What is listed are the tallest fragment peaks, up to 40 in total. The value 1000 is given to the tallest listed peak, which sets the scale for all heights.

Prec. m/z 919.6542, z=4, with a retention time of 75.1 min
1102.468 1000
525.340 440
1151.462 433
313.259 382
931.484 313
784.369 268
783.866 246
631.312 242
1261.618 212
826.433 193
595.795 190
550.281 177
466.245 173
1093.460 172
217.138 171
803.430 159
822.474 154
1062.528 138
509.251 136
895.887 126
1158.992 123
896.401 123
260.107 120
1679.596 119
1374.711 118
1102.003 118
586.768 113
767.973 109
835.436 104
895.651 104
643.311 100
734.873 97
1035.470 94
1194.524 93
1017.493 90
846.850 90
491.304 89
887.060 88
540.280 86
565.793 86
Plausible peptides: {"MLPHAPGVQMQAIPEDAVHEDS[Phospho]GDEDGEDPDK[Label:2H(4)]R[Label:13C(6)]": 0.90}
Molecular formula: C142[13C]6H226[2H]4N43O60PS2; Theoretical neutral mass: 3674.5900 Da; Error: -0.6 ppm; Share of listed intensity explained: 64%; Cleavages seen: 10 of 32; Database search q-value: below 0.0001; Neutral mass: 3674.588 Da
Annotation: a_2 217.138; QM internal 260.107; y_2 313.259; b_9 2+ 466.245; y_4 525.340; b_5 550.281; b_11 2+ 595.795; b_12 2+ 631.312; y_20 3+ 767.973; b_8 803.430; y_7 826.433; y_15-H3PO4 2+ 846.850; b_9 931.484; b_10 1062.528; y_20-H3PO4 2+ 1102.468; y_20 2+ 1151.462; y_22-H3PO4 2+ 1194.524; b_12 1261.618; b_13 1374.711

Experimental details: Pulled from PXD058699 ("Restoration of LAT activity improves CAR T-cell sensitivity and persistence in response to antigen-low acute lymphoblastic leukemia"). The sample under study is from Homo sapiens. Sample details: strain: Jurkat (CD22BBz CAR clone) co-incubated with NALM6; material: cells; time: 15 min co-incubation; extract: phosphopeptides (TiO2 and Fe-NTA enrichment); fraction: high pH fraction 5. The digest was prepared with trypsin. The spectra come from Q Exactive HF-X, and fragmentation was by HCD.